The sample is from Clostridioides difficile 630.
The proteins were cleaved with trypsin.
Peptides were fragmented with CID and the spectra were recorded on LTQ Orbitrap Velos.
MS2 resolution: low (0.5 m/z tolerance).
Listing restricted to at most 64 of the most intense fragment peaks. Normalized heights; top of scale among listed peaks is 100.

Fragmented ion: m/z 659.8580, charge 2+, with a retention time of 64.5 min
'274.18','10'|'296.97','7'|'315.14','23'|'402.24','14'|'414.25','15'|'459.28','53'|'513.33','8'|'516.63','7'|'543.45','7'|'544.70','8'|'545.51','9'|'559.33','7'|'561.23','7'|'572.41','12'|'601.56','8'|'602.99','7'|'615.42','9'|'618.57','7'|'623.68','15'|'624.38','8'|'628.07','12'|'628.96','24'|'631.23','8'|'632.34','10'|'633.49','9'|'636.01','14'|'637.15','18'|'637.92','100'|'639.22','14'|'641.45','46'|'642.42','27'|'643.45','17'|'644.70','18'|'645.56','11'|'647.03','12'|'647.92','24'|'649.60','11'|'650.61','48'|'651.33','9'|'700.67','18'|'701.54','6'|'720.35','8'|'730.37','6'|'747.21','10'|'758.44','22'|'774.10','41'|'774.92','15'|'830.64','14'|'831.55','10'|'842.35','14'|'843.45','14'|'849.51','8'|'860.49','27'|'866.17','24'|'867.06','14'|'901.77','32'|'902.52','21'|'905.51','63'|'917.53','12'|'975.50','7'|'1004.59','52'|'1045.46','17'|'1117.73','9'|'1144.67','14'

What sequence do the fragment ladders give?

With a charge of 2+, the precursor at m/z 659.8580 amounts to 1317.701 Da as a neutral molecule.

For the y series, read from the C-terminus and start from water plus a proton (19.018):
y2 274.18: +255.16 = a gap that fits R + V (order open)
y3 402.24: +128.06 = K/Q
y4 459.28: +57.04 = G
y5 572.41: +113.13 = L/I
y6 643.45: +71.04 = A
y7 758.44: +114.99 = D
y8 905.51: +147.07 = F
y9 1004.59: +99.08 = V
y10 1117.73: +113.14 = L/I
Difference between MH+ and the last y ion: 200.98 = a gap that fits N + S (order open)

The b ions, taken from the N-terminus, build up from a proton (1.007):
b 315.14: +314.13 = a gap that fits K/Q + W (order open)
b 414.25: +99.11 = V
b 561.23: +146.98 = F
b 860.49: +299.26 = a gap that fits L/I + W (order open)
b 917.53: +57.04 = G
b 1045.46: +127.93 = K/Q
b 1144.67: +99.21 = V
The whole peptide (MH+ - H2O) lies 156.03 above the last b ion, matching R

Putting the steps together: [gap 200.98]LVFDALG(K/Q)VR. This is not a full sequence. Any L could be I.

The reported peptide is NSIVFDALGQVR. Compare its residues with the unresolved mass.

200.98: NS, 201.075 by calculation
Calculated mass 1317.704 Da; observed 1317.701 Da.

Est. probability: 99%
Peak assignments: 274.18 (y2+), 402.24 (y3+), 459.28 (y4+), 572.41 (y5+), 643.45 (y6+), 758.44 (y7+), 905.51 (y8+), 1004.59 (y9+), 1117.73 (y10+), 559.33 (y10++), 602.99 (y11++), 315.14 (b3+), 414.25 (b4+), 561.23 (b5+), 860.49 (b8+), 917.53 (b9+), 1045.46 (b10+), 1144.67 (b11+), 543.45 (b5-H2O+), 730.37 (b7-NH3+), 650.61 (prec-H2O++)